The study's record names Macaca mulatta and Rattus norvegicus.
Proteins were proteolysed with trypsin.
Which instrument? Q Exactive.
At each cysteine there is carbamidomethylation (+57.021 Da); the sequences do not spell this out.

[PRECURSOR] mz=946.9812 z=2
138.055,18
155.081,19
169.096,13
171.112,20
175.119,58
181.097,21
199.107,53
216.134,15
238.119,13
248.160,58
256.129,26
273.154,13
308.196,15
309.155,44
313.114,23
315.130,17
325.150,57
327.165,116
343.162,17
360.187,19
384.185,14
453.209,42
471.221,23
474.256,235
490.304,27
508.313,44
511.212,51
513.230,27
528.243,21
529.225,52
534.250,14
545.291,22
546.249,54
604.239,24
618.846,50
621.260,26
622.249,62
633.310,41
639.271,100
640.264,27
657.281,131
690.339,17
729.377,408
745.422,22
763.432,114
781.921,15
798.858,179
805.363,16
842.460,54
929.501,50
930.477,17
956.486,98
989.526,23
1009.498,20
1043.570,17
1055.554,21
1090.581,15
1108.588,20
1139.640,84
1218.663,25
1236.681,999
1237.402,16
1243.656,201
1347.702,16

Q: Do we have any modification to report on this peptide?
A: None to report.

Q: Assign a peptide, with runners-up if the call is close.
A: ADSGPTQPPLSLPSAPETK
Chance of being right: 99%

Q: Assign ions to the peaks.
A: {"248.160": "y2", "474.256": "y4", "545.291": "y5", "729.377": "y7", "842.460": "y8", "929.501": "y9", "1139.640": "y11", "1236.681": "y12", "618.846": "y12²⁺", "781.921": "y15²⁺", "529.225": "b6", "657.281": "b7", "1218.663": "y12-H2O", "1347.702": "y13-NH3", "313.114": "b4-H2O", "511.212": "b6-H2O", "639.271": "b7-H2O", "640.264": "b7-NH3", "155.081": "internal-GP", "169.096": "internal-AP", "171.112": "internal-PT-CO", "181.097": "internal-PT-H2O", "199.107": "internal-PT", "238.119": "internal-GPT-H2O", "256.129": "internal-GPT", "308.196": "internal-PPL", "309.155": "internal-PTQ-H2O", "327.165": "internal-PTQ", "343.162": "internal-SGPT", "384.185": "internal-GPTQ", "508.313": "internal-PPLSL"}

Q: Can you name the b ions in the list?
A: b6 and b7.

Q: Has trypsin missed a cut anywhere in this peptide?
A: Count: 0.

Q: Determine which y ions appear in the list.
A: y2, y4, y5, y7, y8, y9, y11, y12 and y15.

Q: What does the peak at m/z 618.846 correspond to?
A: The ion at m/z 618.846 is y12²⁺, corresponding to the last 12 residues (PPLSLPSAPETK), charge 2+.